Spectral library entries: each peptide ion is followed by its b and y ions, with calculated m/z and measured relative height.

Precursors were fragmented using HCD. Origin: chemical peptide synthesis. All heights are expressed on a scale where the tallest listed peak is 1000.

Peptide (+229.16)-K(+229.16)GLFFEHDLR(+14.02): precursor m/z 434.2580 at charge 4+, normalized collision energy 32
189.135=140 y1
277.656=440 y4^2
294.218=20 b1^2
302.219=720 y2
322.728=90 b2^2
342.177=30 y5^2
379.270=600 b3^2
415.711=30 y6^2
417.246=560 y3
439.929=90 b7^3
452.805=1000 b4^2
478.271=90 b8^3
489.246=10 y7^2
526.339=450 b5^2
554.305=310 y4
574.298=10 y9^2
590.860=620 b6^2
683.347=120 y5
757.534=10 b3
830.416=50 y6
904.602=30 b4
977.484=20 y7

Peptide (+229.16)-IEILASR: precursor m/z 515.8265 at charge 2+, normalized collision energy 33
175.119=1000 y1
262.151=70 y2
333.188=100 y3
343.254=420 b1
446.272=150 y4
472.297=700 b2
559.356=420 y5
585.381=740 b3
688.399=460 y6
698.465=740 b4
769.502=600 b5
856.534=290 b6

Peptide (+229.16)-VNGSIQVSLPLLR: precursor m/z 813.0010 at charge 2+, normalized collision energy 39
175.119=1000 y1
288.203=130 y2
329.239=590 b1
443.282=220 b2
498.340=460 y4
500.303=120 b3
587.335=450 b4
611.424=120 y5
698.456=280 y6
700.419=370 b5
828.478=570 b6
925.583=330 y8
927.546=320 b7
1014.578=330 b8
1038.667=160 y9
1125.699=110 y10
1127.662=170 b9
1182.720=140 y11
1296.763=690 y12

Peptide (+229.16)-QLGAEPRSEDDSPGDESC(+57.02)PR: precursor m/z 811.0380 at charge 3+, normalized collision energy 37
175.119=70 y1
272.172=140 y2
358.229=370 b1
432.202=50 y3
459.193=70 y8^2
471.313=150 b2
491.288=80 b7^2
519.234=230 y4
528.334=140 b3
534.804=20 b8^2
599.371=240 b4
648.277=530 y5
656.838=470 b10^2
714.352=930 b11^2
728.414=910 b5
757.868=150 b12^2
763.304=30 y6
820.325=100 y7
834.905=30 b14^2
852.350=1000 y15^2
892.418=290 b15^2
917.378=240 y8
952.390=20 y17^2
956.940=80 b16^2
980.901=40 y18^2
1000.456=50 b17^2
1004.410=600 y9
1037.443=100 y19^2
1080.471=40 b18^2
1119.437=200 y10
1234.464=30 y11
1450.539=30 y13